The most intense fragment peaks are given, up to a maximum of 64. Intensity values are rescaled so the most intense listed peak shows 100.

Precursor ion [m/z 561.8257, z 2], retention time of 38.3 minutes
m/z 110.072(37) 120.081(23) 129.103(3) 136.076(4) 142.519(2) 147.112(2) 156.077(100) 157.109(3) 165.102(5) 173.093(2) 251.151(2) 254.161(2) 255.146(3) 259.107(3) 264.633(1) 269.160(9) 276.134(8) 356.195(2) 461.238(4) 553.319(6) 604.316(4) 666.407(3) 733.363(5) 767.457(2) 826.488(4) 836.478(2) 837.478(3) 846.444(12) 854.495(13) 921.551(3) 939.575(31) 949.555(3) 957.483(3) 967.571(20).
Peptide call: RPWILTSLH (prob. 99%)
Molecular formula: C53H83N15O12
Backbone bonds with an ion: 6 of 8
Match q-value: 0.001
Source protein: Coatomer subunit alpha (COPA, P53621)
Measured neutral mass: 1121.637 Da
Cleavage: one end was not made by the enzyme
Order taken from the database: R1-P2, W3-I4
Peak assignments: 156.077 y1, 269.160 y2, 356.195 y3, 254.161 b2, 553.319 b4, 666.407 b5, 767.457 b6, 854.495 b7, 967.571 b8, 251.151 y2-H2O, 836.478 b7-H2O, 949.555 b8-H2O, 826.488 a7, 939.575 a8, 110.072 imm. H

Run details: Species of origin: Homo sapiens. Sample details: material: nuclear extract; genotype: doxycycline-inducible 3xFlag-VCX3A; extract: anti-Flag immunoprecipitate. Digest: trypsin. Acquisition: HCD on Q Exactive HF.